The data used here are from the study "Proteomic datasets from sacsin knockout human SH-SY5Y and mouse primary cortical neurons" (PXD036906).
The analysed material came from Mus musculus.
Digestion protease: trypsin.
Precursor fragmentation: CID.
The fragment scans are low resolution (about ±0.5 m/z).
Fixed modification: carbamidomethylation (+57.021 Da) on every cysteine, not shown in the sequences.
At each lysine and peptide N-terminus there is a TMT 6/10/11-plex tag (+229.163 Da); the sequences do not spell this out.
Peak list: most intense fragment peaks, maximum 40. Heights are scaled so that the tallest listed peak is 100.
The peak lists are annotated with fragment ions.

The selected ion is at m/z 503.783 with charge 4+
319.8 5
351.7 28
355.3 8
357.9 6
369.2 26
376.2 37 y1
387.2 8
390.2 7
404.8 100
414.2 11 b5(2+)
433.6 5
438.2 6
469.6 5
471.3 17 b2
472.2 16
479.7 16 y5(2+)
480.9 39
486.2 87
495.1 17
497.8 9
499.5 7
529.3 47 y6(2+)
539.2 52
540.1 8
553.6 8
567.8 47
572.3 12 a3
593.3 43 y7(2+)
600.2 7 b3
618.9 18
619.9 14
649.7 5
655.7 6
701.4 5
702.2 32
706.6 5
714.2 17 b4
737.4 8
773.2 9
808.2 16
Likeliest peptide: QLENLQVECHRK
Probability correct: 99%
Close rivals: n/a
Bond coverage: 7 of 11; Protein: Kinesin heavy chain isoform 5A (Kif5a, P33175); Species: Mus musculus; Observed mass: 2011.103 Da; Order taken from the database: Q1-L2, E8-R11